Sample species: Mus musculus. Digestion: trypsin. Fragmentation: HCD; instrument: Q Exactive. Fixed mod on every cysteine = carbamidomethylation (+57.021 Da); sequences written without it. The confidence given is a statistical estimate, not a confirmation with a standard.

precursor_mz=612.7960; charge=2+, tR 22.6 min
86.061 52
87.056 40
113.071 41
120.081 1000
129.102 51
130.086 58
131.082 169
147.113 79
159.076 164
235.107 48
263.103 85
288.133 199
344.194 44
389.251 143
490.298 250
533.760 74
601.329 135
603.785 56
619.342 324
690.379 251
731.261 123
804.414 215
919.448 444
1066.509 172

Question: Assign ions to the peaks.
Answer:
87.056 imm N
120.081 imm F
129.102 y1-H2O
130.086 y1-NH3
131.082 a2
147.113 y1
159.076 b2
235.107 internal FD-CO
263.103 internal FD
288.133 b3-H2O
344.194 internal TK[GG]
389.251 y2
490.298 y3
533.760 y8^2
601.329 y4-H2O
603.785 prec-H2O^2
619.342 y4
690.379 y5
804.414 y6
919.448 y7
1066.509 y8

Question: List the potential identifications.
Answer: GTFDNAETK[GG]K (very strong)

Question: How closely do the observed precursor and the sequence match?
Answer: The theoretical m/z is 612.7964, which gives an error of -0.6 ppm.